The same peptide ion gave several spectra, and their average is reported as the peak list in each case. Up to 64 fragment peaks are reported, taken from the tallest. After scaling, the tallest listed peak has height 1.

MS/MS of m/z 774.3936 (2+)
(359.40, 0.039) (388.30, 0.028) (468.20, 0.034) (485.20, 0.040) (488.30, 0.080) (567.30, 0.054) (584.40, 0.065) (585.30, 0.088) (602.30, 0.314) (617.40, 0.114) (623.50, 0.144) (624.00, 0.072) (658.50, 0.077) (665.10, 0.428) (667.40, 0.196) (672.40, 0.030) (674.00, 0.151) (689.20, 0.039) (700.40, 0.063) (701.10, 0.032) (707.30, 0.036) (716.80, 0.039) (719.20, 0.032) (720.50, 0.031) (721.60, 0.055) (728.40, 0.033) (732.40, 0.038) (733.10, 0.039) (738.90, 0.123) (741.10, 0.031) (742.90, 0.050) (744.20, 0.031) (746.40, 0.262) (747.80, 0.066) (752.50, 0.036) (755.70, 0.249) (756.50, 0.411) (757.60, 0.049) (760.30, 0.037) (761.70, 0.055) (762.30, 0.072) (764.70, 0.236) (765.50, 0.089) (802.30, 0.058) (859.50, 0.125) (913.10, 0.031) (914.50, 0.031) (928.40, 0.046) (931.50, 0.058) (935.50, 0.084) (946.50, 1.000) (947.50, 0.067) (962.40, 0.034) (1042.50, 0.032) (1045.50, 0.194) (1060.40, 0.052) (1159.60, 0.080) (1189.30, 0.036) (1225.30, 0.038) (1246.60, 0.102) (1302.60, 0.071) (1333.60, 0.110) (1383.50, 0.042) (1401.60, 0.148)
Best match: DVSSNVSLEEEIVK (prob. 99%)
Molecular formula: C65H110N16O27
Monoisotopic mass: 1546.7726 Da
Matched intensity: 53%
Cleavages seen: 12 of 13
Protein's organism: Schizosaccharomyces pombe
Stretches of unproven order: D1-V2
Annotated peaks: y3 (359.40) | b5-18 (485.20) | y4 (488.30) | b6-18 (584.40) | b6-17 (585.30) | b6 (602.30) | y5 (617.40) | y11^2 (624.00) | y12^2 (667.40) | b7 (689.20) | y6-18 (728.40) | y6 (746.40) | b8 (802.30) | y7 (859.50) | b9-17 (914.50) | y8-18 (928.40) | b9 (931.50) | y8 (946.50) | y8 iso1 (947.50) | b10-18 (1042.50) | y9 (1045.50) | b10 (1060.40) | y10 (1159.60) | y11 (1246.60) | b12 (1302.60) | y12 (1333.60) | b13 (1401.60)

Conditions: Sample organism: Schizosaccharomyces pombe. The fragments were produced by CID. Fragment tolerance: 0.5 m/z.